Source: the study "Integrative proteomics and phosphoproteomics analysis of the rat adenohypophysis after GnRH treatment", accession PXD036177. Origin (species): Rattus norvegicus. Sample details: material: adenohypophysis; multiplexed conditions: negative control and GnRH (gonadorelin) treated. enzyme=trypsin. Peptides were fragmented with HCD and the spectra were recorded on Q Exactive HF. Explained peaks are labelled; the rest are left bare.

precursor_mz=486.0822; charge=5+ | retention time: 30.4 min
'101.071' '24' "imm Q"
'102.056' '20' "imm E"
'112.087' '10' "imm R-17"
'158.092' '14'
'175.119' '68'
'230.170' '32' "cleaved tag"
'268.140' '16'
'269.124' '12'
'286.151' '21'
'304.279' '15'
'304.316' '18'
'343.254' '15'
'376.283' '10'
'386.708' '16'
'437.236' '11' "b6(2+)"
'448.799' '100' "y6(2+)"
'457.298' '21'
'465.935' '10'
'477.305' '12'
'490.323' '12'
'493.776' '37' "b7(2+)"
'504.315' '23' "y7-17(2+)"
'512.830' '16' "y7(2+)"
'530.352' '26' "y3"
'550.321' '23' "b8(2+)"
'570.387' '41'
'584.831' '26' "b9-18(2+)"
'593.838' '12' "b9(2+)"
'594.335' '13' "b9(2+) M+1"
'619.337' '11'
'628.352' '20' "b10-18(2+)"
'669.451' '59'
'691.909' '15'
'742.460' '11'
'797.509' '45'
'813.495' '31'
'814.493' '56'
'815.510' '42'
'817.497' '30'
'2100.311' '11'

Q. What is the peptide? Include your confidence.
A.
1. (tmt)-SSRPDTLLSSEQPLRPGK(tmt) [0.99]

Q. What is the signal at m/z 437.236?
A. The m/z 437.236 peak is b6(2+), meaning the first 6 residues (SSRPDT), charge 2+.

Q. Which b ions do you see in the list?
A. b6, b7, b8 and b9.

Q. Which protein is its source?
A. Microtubule-associated protein 1A (Map1a, P34926), residues 2375 to 2392 (not unique: other genes encoding it, 1).